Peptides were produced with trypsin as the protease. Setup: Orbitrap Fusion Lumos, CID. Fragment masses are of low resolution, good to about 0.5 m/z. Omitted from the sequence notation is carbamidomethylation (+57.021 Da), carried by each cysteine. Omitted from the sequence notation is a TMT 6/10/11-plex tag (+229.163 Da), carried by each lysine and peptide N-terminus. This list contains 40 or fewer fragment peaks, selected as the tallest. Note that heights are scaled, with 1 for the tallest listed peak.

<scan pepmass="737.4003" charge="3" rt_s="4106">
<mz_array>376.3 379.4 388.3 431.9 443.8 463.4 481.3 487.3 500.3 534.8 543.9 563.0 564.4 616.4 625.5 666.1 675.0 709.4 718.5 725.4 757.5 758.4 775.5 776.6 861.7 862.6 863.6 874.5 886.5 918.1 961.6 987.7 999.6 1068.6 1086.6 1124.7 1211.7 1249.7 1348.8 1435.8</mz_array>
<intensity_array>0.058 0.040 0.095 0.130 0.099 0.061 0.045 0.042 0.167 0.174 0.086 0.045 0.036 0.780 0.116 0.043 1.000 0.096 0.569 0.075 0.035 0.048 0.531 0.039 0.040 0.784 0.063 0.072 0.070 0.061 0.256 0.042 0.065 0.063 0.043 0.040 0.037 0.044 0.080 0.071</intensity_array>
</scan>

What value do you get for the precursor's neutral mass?
(m/z − 1.00728) × 3 = 2209.179 Da.

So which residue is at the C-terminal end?
Lysine, symbol K.

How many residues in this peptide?
The peptide has 18 residues.

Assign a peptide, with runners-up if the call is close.
* SQANGAGALSYVSPNTSK, 99%

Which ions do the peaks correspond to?
y(1) 376.3, y(5)^2 388.3, y(6)^2 431.9, b(8)^2 443.8, y(2) 463.4, y(7)^2 481.3, b(9)^2 500.3, b(10)-18^2 534.8, b(10)^2 543.9, y(8)^2 563.0, y(3) 564.4, b(11)-18^2 616.4, b(11)^2 625.5, b(12)-18^2 666.1, b(12)^2 675.0, b(13)-18^2 709.4, b(13)^2 718.5, y(5)-18 757.5, b(6) 758.4, y(5) 775.5, y(5) M+1 776.6, y(6) 862.6, y(6) M+1 863.6, b(8) 886.5, b(17)^2 918.1, y(7) 961.6, b(9) 999.6, b(10)-18 1068.6, b(10) 1086.6, y(8) 1124.7, y(9) 1211.7, b(11) 1249.7, b(12) 1348.8, b(13) 1435.8

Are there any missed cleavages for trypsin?
Missed cleavages: none.

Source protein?
Poly(A)-specific ribonuclease PARN (PARN, O95453), residues 151 to 168.